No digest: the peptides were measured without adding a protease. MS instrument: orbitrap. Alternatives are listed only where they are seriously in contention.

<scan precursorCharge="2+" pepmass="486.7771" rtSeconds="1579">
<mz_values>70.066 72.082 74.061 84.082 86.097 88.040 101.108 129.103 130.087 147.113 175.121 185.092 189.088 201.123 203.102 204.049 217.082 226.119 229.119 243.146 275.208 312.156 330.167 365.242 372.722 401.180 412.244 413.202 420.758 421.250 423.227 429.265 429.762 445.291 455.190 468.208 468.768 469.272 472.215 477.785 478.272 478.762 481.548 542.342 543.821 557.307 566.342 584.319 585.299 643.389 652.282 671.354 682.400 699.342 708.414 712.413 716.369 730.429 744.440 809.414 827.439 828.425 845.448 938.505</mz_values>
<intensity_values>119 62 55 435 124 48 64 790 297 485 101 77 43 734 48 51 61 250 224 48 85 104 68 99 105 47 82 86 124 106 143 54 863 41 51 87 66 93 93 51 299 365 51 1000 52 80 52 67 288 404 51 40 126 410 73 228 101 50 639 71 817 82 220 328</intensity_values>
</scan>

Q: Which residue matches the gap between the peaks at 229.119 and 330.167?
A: The separation is 101.048, consistent with threonine (T) at residue mass 101.048.

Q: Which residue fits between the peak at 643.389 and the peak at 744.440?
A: That is a gap of 101.051, so it matches threonine (T) (residue mass 101.048).

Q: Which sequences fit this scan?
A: {"DITTPKAAR": "99%"}

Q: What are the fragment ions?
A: 175.12 is y1; 445.29 is y4; 542.34 is y5; 643.39 is y6; 744.44 is y7; 372.72 is y7^2; 429.27 is y8^2; 229.12 is b2; 330.17 is b3; 420.76 is y8-NH3^2; 312.16 is b3-H2O; 413.20 is b4-H2O; 88.04 is a1; 201.12 is a2; 478.27 is precursor-NH3^2; 70.07 is P immonium; 74.06 is T immonium; 84.08 is K-NH3 immonium; 86.10 is L/I immonium; 101.11 is K immonium

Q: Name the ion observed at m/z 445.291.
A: That's y4 at m/z 445.291, in other words the last 4 residues (KAAR), charge 1+.

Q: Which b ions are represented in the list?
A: b2 and b3.

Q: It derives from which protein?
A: PC4 and SFRS1-interacting protein (PSIP1, O75475), residues 138 to 146.

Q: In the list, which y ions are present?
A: y1, y4, y5, y6, y7 and y8.